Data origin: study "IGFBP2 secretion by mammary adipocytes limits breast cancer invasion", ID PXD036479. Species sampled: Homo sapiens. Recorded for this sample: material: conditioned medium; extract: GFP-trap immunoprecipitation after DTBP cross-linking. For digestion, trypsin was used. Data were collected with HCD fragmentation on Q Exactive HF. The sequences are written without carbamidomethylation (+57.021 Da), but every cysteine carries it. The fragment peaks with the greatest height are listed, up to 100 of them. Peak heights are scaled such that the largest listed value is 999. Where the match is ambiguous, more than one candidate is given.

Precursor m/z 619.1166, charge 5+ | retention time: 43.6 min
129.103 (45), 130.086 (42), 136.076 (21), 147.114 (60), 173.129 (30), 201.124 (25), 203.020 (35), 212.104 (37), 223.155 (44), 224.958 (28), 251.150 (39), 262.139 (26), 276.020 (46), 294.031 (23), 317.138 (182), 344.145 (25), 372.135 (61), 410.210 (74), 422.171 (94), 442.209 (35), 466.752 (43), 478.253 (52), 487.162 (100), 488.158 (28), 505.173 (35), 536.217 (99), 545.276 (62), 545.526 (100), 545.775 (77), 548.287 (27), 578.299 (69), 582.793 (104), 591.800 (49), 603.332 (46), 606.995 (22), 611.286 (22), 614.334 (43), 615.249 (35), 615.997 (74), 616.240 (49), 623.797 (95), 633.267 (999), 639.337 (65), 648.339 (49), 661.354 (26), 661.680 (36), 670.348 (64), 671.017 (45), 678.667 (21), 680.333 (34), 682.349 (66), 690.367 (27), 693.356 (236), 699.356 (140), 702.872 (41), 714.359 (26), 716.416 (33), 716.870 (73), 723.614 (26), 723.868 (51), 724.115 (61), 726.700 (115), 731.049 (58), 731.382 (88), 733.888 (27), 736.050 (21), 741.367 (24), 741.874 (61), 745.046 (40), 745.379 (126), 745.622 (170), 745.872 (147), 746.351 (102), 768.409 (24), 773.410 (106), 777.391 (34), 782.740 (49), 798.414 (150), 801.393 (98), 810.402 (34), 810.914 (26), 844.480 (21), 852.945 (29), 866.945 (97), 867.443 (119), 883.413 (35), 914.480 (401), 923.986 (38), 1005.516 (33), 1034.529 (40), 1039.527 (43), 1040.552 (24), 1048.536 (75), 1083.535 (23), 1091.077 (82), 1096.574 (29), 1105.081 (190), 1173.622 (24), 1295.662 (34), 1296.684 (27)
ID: ISTMRLPDERGPLEHLYSLHIPNCDK
How sure: high, 99%
Formula: C134H215N39O41S2
Theoretical neutral mass: 3090.5379 Da
Cleavages seen: 15 of 25
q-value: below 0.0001
Protein: Insulin-like growth factor-binding protein 2 (IGFBP2, P18065)
Peak annotations:
147.114  y1
262.139  y2
422.171  y3
536.217  y4
633.267  y5
317.138  y5 2+
746.351  y6
883.413  y7
442.209  y7 2+
1083.535  y9
623.797  y10 2+
680.333  y11 2+
726.700  y18 3+
201.124  b2
914.480  b8
733.888  b13 2+
798.414  b14 2+
866.945  b15 2+
578.299  b15 3+
615.997  b16 3+
670.348  b17 3+
1048.536  b18 2+
699.356  b18 3+
1105.081  b19 2+
1173.622  b20 2+
782.740  b20 3+
129.103  y1-H2O
130.086  y1-NH3
615.249  y5-H2O
616.240  y5-NH3
591.800  b10-NH3 2+
1039.527  b18-H2O 2+
1096.574  b19-NH3 2+
173.129  a2
212.104  int PN
223.155  int HL-CO
251.150  int HL
372.135  int PNC
487.162  int PNCD
136.076  imm(Y)
867.443  b15 2+ M+1